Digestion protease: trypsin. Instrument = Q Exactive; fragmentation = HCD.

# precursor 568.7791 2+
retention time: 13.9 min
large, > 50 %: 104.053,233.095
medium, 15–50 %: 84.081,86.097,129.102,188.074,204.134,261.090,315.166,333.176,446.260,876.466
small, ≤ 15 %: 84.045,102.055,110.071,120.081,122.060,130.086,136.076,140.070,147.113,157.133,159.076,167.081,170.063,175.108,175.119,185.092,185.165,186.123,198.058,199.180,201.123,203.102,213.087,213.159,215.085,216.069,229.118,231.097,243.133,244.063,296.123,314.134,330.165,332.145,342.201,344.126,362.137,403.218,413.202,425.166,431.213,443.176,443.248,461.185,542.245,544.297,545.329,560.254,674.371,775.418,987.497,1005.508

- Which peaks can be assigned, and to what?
  84.045 immonium E-18, 84.081 immonium K-17, 86.097 immonium L/I, 102.055 immonium E, 104.053 immonium M, 129.102 y1-18, 130.086 y1-17, 147.113 y1, 175.108 int. TT-28, 185.092 int. TT-18, 185.165 int. VI-28, 186.123 y2-18, 201.123 int. EV-28, 203.102 int. TT, 204.134 y2, 213.087 int. ET-18, 213.159 int. VI, 229.118 int. EV, 231.097 int. ET, 233.095 a2, 243.133 int. IE, 261.090 b2, 314.134 int. ETT-18, 315.166 y3-18, 330.165 int. TEV, 332.145 int. ETT, 333.176 y3, 342.201 int. EVI, 344.126 b3-18, 362.137 b3, 431.213 int. TTEV, 443.248 int. TEVI, 446.260 y4, 461.185 int. ETTE, 545.329 y5, 674.371 y6, 775.418 y7, 876.466 y8, 987.497 y9-18, 1005.508 y9

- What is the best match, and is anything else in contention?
  METTEVIEGK [confident, 99%]

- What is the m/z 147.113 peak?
  The annotation at m/z 147.113 is y1, which stands for the last residue (K), charge 1+.